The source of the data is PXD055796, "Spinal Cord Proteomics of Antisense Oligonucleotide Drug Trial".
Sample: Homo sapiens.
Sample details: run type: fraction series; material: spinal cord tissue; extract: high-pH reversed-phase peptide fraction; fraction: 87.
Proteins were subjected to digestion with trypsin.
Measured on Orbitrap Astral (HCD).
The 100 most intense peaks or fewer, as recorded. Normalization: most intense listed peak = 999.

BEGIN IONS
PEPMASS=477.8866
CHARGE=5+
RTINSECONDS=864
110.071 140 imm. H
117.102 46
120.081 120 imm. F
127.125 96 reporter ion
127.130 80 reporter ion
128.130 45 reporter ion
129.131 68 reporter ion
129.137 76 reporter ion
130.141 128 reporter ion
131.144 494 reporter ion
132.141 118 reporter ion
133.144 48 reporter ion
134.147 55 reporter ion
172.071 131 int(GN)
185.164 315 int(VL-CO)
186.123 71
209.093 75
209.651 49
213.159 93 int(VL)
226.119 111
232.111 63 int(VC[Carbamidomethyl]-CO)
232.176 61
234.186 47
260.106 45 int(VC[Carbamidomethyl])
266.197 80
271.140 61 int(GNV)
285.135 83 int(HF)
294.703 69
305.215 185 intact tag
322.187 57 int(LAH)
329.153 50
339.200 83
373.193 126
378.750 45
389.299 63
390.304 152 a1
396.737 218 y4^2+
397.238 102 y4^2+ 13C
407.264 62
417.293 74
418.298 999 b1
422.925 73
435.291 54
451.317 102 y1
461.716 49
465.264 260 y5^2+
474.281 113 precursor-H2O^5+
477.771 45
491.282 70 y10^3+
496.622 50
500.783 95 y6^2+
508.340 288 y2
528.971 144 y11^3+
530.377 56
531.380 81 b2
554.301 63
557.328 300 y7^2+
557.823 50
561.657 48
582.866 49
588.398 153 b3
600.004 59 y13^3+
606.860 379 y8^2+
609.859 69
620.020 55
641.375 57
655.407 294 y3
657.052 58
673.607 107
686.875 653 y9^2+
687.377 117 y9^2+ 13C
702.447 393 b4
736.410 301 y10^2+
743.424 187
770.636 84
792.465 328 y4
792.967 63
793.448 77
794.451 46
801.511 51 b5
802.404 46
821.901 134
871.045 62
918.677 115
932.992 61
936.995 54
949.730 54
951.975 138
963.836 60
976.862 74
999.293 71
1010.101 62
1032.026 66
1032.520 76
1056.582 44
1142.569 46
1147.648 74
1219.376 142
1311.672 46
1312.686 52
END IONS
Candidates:
  [TMTpro]-LLGNVLVC[Carbamidomethyl]VLAHHFGK[TMTpro] - 99%
Elemental formula: C98[13C]14H183N25[15N]4O25S; Theoretical neutral mass: 2384.4012 Da; Error: -1.9 ppm; Explained intensity: 67%; Cleavages seen: 15 of 15; Source protein: Hemoglobin subunit beta (HBB, P68871); Order not shown by the fragments: none